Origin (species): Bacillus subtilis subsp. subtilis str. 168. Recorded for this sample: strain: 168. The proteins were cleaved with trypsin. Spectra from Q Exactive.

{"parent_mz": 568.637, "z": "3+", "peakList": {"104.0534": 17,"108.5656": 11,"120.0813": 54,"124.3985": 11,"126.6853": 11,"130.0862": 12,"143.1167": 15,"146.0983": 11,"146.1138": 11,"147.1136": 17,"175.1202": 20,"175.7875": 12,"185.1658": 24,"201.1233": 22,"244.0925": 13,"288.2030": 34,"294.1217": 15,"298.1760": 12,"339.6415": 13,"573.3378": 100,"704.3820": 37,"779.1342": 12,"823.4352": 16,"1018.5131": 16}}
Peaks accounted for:
m/z 175.12: y(1)
m/z 288.20: y(2)
m/z 573.34: y(5)
m/z 704.38: y(6)
m/z 1018.51: y(9)
m/z 298.18: b(3)-H2O
m/z 201.12: int SI
m/z 244.09: int NE
m/z 104.05: immonium M
Candidate: TTLASIVANEMGVELR
Probability correct: 0.90
Lower-ranked matches: none
Molecular formula: C72H126N20O25S
Calculated mass: 1702.8924 Da
Bond coverage: 5 of 15
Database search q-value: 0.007
From protein: Holliday junction branch migration complex subunit RuvB (ruvB, O32055)
Residues the ladder does not order: T1-V7, A8-E10, G12-E14